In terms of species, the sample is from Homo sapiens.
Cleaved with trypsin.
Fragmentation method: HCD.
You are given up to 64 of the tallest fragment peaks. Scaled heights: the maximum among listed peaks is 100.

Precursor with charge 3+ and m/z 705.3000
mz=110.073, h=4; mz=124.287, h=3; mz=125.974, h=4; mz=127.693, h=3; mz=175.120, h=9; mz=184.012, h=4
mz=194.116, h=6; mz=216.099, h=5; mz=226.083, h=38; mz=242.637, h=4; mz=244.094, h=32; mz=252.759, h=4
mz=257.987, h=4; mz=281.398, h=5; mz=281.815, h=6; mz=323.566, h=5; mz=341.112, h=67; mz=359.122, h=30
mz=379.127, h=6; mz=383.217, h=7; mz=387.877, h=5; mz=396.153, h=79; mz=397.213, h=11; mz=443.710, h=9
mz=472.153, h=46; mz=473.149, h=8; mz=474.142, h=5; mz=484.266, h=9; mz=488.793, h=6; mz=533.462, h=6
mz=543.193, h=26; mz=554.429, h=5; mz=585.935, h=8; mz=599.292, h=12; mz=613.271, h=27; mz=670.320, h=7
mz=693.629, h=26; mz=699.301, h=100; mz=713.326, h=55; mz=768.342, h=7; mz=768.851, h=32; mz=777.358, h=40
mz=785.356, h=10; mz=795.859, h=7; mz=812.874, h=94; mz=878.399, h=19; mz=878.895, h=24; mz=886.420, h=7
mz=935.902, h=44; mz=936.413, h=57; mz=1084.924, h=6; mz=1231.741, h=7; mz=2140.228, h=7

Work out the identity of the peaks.
y1 +R	175.120
y3 +AH	383.217
y4 +T	484.266
y4(2+)	242.637
y5 +D	599.292
y7 +AD	785.356
y8(2+) +T	443.710
y11(2+) +HSD	613.271
y13(2+) +SL	713.326
y14(2+) +Q	777.358
y15(2+) +A	812.874
y16(2+) +M	878.399
y16(3+)	585.935
y17(2+) +D	935.902
b2 +EN	244.094
b3 +D	359.122
y7-17	768.342
y14-17(2+)	768.851
b2-18	226.083
b3-18	341.112
b4-18	472.153
b5-18	543.193
a2	216.099
p-18(3+)	699.301
imm. H	110.073
y16(2+)+i	878.895

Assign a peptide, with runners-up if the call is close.
ENDMAQSLHSDTADDTAHR - strong, 90%